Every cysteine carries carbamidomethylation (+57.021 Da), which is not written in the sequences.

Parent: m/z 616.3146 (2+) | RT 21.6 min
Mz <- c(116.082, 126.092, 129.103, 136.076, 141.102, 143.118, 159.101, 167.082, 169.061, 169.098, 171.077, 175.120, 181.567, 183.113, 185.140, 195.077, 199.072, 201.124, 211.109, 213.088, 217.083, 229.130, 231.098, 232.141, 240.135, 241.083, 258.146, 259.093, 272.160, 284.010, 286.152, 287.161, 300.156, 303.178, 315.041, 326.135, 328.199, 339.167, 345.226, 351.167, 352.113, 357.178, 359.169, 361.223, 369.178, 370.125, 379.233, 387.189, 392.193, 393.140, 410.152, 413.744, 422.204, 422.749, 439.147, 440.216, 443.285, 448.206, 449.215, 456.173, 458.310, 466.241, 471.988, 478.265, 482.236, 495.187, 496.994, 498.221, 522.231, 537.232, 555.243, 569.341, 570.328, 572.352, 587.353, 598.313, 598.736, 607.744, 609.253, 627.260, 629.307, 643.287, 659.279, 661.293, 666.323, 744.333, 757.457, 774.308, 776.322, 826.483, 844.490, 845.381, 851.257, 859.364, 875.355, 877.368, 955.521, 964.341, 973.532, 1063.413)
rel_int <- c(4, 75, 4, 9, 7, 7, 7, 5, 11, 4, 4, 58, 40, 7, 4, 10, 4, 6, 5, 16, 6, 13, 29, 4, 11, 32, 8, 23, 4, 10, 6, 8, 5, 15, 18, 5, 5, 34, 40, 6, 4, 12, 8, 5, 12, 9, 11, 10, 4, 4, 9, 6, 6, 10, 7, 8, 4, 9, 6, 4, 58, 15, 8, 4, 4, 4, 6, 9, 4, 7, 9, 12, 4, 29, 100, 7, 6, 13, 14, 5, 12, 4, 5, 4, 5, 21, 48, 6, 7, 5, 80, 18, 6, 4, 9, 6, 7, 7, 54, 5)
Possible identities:
1. EEESK(+42.01)ELK(+42.01)R 90%
Modifications: acetylation on K5 and acetylation on K8 | Intensity explained: 55% | Backbone bonds with an ion: 7 of 8 | From protein: RQC trigger complex helicase SLH1 (SLH1, P53327) | Location: 845-853 | Organism: Saccharomyces cerevisiae | Neutral mass: 1230.615 Da | Stretches of unproven order: none
Annotated peaks: y4 = 587.353, y6 = 844.490, imm. K(ac)-NH3 = 126.092, y3 = 458.310, y1 = 175.120, y7 = 973.532, y5 = 757.457, y2 = 345.226, b2-H2O = 241.083, a2 = 231.098, b2 = 259.093, y4-H2O = 569.341, int ESK(+42.01)-H2O = 369.178, int SK(+42.01)-H2O = 240.135, y5++ = 379.233, int ESK(+42.01) = 387.189, y6++ = 422.749, b3-H2O = 370.125, int SK(+42.01) = 258.146, y7-H2O = 955.521, imm. K(ac) = 143.118, y6-H2O++ = 413.744, int ES = 217.083, y6-H2O = 826.483, y2-NH3 = 328.199, int K(+42.01)E = 300.156, b5-H2O = 627.260, int ES-H2O = 199.072, int K(+42.01)E-CO = 272.160, y7-H2O++ = 478.265, y4-NH3 = 570.328

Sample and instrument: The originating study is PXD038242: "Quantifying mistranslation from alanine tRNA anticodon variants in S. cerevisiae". Sample: Saccharomyces cerevisiae. Experimental condition: material: cells; medium: medium lacking leucine and uracil. The proteins underwent trypsin digestion. Note that the data were acquired on Orbitrap Eclipse with HCD fragmentation.